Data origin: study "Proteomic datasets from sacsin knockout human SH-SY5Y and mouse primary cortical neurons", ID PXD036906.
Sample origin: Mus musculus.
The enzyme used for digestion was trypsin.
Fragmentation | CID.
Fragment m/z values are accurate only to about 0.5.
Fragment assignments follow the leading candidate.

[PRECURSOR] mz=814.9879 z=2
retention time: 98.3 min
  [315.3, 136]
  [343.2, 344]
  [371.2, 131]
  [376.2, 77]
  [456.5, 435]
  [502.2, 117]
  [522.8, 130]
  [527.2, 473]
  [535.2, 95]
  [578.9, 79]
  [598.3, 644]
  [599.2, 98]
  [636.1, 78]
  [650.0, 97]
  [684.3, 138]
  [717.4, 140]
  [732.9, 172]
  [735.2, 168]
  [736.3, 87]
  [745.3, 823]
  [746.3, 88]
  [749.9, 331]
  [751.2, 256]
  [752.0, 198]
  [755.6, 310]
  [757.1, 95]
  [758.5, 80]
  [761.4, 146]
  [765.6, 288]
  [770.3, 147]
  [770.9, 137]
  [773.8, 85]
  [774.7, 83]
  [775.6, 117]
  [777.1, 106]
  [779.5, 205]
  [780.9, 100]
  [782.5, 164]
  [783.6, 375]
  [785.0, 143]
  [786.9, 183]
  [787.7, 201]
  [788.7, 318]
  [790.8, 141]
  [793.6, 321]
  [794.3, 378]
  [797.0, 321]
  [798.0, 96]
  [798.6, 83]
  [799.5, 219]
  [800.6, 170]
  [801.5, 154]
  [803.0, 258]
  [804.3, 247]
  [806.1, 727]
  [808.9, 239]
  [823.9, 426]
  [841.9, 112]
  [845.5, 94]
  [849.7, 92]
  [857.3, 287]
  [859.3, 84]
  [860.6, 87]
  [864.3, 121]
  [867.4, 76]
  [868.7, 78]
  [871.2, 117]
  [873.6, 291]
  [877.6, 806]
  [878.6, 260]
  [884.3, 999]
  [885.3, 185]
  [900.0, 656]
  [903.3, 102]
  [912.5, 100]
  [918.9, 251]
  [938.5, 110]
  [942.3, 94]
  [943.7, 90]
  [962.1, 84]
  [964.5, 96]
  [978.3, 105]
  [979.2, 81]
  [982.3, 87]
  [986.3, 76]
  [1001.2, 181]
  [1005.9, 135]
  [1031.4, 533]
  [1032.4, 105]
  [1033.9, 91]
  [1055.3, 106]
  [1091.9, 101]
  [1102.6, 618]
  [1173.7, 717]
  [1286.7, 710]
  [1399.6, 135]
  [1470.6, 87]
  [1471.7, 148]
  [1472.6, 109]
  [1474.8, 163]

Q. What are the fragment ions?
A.
884.3 → y_8
1031.4 → y_9 +F
1102.6 → y_10 +A
1173.7 → y_11 +A
1286.7 → y_12 +L
343.2 → b_1 +(tmt)-L
456.5 → b_2 +L
527.2 → b_3 +A
598.3 → b_4 +A
745.3 → b_5 +F
770.3 → y_7-NH3
867.4 → y_8-NH3
938.5 → b_7-H2O
315.3 → a_1
717.4 → a_5
806.1 → precursor-H2O(2+)
599.2 → b_4 M+1
746.3 → b_5 M+1
885.3 → y_8 M+1
1032.4 → y_9 M+1

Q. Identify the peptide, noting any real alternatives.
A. (tmt)-LLAAFPNLANLSR (0.99)